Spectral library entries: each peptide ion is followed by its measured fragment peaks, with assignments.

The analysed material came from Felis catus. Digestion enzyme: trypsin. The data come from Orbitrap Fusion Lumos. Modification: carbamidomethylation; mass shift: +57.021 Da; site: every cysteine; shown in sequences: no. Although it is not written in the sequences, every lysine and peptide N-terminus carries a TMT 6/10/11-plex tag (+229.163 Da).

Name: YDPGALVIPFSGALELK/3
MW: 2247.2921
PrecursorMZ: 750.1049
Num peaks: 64
120.080 11 immonium F
136.075 4 immonium Y
201.123 3
217.133 19 int. PF-CO
229.117 6
230.170 17 intact tag
243.134 4 int. LE
245.128 12 int. PF
248.180 3
314.149 4 int. PFS-H2O
332.160 9 int. PFS
367.189 7
371.171 3
376.275 47 y1
389.182 5 int. PFSG
392.724 6
393.231 4 b1
401.728 4
423.731 10
432.224 9
435.750 4
451.262 5
460.218 7 int. PFSGA
473.265 5
489.359 42 y2
505.319 3
508.260 45 b2
545.307 3
573.302 6 int. PFSGAL
586.846 4 y9-H2O(2+)
595.851 9 y9(2+)
600.390 4 y3-H2O
611.371 8
618.401 39 y3
662.334 11 b4
685.372 4
702.343 5
703.380 6
705.375 8 a5
731.485 29 y4
733.371 81 b5
745.389 5
773.440 7
801.449 4
802.448 15
802.524 8 y5
814.504 3
815.429 3
818.458 7 a6
836.459 4
846.454 100 b6
859.542 22 y6
901.516 6
917.526 7 a7
945.522 85 b7
946.540 18
946.563 18
1030.562 9
1031.619 3
1054.613 4
1058.606 43 b8
1093.643 12 y8
1172.687 3 y9-H2O
1190.694 58 y9
Confidence: 99%

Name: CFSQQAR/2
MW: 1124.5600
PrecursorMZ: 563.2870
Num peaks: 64
101.071 12 immonium Q
110.071 23
112.087 7 immonium R-NH3
136.075 7
156.122 6
158.092 20 y1-NH3
173.149 5
175.118 51 y1
176.159 6
216.097 5
229.129 13 y2-NH3
230.169 78 intact tag
248.180 16
278.113 10
340.160 7
357.187 5 y3-NH3
362.205 12 a1
367.677 11
376.275 24
390.199 30 b1
463.306 16
484.818 5
499.768 9
509.274 9 a2
517.781 10
530.277 10
531.310 12
537.267 28 b2
539.337 11
542.273 6
548.301 17
554.280 16 precursor-H2O(2+)
554.773 7 precursor-NH3(2+)
587.425 10
589.304 13 y5
606.288 13 b3-H2O
613.820 6
624.298 34 b3
641.325 7
643.360 11
643.428 6
648.383 7
650.854 27
724.362 8 a4
734.348 8 b4-H2O
736.370 29 y6
749.432 9
750.486 6
752.356 43 b4
768.497 9
769.382 8
852.418 10 a5
880.413 43 b5
896.399 32
896.593 13
923.449 7
951.445 21 b6
953.425 7
967.436 54
967.627 51
968.437 98
968.628 100
970.445 76
970.638 64
Confidence: 99%

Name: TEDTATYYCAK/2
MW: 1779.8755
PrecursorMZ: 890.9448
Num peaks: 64
136.075 9 immonium Y
158.135 7
176.159 19
188.159 10
230.158 6
230.169 93 intact tag
248.180 5
303.222 13 a1
331.217 22 b1
376.275 38 y1
432.265 13 a2
447.312 34 y2
450.212 5
460.259 19 b2
503.302 5
575.286 100 b3
607.342 44 y3
613.279 4
648.338 7 a4
676.334 31 b4
719.377 10 a5
736.431 4
736.931 9
747.370 37 b5
770.405 51 y4
776.339 5
804.393 10
815.417 6
820.426 6 a6
830.406 16 b6-H2O
845.436 5
848.417 43 b6
857.960 7
858.968 34
868.929 31
877.382 4
881.938 39 precursor-H2O(2+)
902.523 4
933.467 35 y5
965.476 5
967.453 8
983.483 16 a7
993.472 17 b7-H2O
1011.481 33 b7
1034.514 27 y6
1049.465 5
1105.555 23 y7
1146.544 7 a8
1174.542 20 b8
1206.600 47 y8
1243.570 5
1306.575 5 a9
1314.605 6
1321.621 13 y9
1334.574 24 b9
1405.613 10 b10
1423.621 7
1450.666 9 y10
1551.720 19
1587.714 6
1605.733 17
1622.754 12
1623.749 100
1626.751 8
Confidence: 99%